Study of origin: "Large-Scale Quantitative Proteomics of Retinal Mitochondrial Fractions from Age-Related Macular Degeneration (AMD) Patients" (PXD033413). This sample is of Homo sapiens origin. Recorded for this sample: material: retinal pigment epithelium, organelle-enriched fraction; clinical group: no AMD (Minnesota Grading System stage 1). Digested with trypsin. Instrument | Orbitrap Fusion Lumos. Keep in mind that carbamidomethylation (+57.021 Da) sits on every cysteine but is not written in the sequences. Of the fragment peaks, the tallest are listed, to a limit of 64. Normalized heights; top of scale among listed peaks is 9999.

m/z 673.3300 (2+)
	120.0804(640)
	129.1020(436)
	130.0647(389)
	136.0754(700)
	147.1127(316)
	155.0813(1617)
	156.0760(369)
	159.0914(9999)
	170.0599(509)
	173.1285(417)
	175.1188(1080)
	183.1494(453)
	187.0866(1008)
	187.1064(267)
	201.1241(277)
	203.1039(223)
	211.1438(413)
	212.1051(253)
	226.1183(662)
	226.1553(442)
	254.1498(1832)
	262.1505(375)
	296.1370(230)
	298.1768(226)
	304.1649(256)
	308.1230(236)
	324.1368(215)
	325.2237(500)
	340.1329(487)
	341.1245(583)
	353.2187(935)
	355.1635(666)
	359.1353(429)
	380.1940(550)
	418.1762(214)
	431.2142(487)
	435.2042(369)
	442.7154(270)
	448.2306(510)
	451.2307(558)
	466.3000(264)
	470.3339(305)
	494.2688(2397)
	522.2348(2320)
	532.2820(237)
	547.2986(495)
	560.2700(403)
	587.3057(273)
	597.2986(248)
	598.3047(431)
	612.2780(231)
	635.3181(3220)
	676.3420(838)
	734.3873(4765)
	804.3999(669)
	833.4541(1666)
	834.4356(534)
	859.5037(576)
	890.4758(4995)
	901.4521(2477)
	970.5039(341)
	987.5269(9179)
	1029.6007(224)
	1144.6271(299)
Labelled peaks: [(155.0813, "int PG"), (159.0914, "Imm-W"), (173.1285, "int LS-CO"), (175.1188, "y1"), (201.1241, "int LS"), (254.1498, "int PGV"), (304.1649, "y2"), (341.1245, "b3-H2O"), (353.2187, "int PGVV"), (359.1353, "b3"), (418.1762, "y3-NH3"), (435.2042, "y3"), (466.3000, "int PGVVL"), (494.2688, "y9(2+)"), (522.2348, "y4"), (587.3057, "y10(2+)"), (612.2780, "b6"), (635.3181, "y5"), (734.3873, "y6"), (833.4541, "y7"), (890.4758, "y8"), (970.5039, "y9-NH3"), (987.5269, "y9")]
Top hit: GDWPGVVLSMER
Conf.: almost certain, 99%
Runners-up: none
Formula: C59H92N16O18S | Monoisotopic mass: 1344.6496 Da | Error: -3.1 ppm | Matched intensity: 70% | Backbone bonds with an ion: 10 of 11 | Source protein: Prolyl 3-hydroxylase 1 (P3H1, Q32P28) | Residues: 49-60 | Neutral mass: 1344.645 Da